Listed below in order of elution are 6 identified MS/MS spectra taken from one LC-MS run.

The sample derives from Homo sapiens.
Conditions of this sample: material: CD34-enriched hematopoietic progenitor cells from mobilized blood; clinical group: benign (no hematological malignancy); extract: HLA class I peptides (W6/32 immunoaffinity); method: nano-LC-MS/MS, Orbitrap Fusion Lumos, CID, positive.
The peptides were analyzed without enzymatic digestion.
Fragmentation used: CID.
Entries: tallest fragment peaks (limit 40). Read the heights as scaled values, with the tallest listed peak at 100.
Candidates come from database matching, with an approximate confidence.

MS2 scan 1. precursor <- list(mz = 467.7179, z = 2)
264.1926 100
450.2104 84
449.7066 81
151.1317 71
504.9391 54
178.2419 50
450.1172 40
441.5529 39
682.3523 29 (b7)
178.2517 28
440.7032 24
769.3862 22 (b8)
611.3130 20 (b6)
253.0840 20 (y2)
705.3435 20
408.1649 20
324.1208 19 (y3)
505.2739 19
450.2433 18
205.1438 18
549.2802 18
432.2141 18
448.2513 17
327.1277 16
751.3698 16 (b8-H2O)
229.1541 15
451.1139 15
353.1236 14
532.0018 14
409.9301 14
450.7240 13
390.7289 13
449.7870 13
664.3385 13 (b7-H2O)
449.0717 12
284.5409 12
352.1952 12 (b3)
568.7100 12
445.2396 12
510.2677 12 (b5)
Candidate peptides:
1) THISATASM(+15.99) (confidence 99%)

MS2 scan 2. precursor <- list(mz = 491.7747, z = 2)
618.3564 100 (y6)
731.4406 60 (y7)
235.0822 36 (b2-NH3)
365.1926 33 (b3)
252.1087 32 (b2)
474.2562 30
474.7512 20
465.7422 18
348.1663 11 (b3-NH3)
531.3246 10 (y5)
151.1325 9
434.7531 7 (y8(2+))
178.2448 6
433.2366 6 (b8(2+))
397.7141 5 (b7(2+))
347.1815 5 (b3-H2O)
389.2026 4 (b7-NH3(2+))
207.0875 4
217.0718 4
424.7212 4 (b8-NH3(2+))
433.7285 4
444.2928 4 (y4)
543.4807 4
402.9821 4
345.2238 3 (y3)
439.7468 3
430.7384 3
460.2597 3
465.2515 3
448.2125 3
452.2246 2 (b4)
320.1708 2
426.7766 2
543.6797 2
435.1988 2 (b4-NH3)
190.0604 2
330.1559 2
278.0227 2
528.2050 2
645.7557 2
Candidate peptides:
1) NHISSVRAV (confidence 99%)

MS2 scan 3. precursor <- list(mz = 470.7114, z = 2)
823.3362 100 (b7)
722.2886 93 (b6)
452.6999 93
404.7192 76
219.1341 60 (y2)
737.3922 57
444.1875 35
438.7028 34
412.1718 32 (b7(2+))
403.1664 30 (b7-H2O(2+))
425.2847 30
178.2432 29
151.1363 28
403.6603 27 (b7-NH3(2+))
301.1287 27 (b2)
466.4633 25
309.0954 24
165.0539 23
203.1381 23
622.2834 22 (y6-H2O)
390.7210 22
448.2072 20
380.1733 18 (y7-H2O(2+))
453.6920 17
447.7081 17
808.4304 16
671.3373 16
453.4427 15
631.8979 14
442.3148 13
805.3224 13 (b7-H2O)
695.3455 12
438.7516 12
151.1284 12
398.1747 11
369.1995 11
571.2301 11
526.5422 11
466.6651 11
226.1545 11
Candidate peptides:
1) YHSNGYTV (confidence 90%)

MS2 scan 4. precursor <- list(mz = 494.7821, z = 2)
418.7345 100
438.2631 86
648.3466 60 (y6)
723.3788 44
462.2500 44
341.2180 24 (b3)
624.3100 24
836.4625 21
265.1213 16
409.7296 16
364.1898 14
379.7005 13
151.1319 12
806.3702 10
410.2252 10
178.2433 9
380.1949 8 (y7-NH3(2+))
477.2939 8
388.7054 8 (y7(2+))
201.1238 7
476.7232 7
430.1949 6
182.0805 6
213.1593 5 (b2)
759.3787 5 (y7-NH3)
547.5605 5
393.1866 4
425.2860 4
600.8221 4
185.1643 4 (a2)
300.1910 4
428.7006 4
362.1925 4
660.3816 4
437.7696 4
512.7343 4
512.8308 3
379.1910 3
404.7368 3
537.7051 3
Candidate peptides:
1) VLQPAPHQV (confidence 90%)

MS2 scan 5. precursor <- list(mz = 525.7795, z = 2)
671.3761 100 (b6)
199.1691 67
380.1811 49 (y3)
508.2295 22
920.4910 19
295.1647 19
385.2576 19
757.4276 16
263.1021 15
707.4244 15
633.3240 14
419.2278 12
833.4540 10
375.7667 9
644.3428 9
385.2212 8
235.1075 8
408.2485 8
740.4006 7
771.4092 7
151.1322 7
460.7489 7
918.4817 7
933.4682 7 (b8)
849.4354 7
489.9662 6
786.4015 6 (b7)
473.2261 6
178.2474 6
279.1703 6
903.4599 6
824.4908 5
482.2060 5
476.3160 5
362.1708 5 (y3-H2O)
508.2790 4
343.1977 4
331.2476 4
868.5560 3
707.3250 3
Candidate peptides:
1) FLPEALDFV (confidence 85%)
Apparently also in the isolation window: ALMNTLLYL (2+, m/z 526.30): y2 295.1647, y3 408.2485, b6 644.3428, b7 757.4276, b8 920.4910

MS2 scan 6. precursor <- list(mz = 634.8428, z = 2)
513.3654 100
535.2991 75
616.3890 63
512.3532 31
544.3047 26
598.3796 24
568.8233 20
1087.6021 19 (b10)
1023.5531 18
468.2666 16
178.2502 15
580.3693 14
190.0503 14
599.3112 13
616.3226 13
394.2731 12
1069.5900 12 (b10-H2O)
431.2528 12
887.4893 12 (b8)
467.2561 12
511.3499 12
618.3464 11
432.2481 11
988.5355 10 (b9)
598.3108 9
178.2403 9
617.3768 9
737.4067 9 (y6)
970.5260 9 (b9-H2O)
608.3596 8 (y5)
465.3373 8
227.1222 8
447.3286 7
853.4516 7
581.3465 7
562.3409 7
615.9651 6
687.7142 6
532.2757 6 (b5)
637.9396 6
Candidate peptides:
1) SPYALELLTVY (confidence 90%)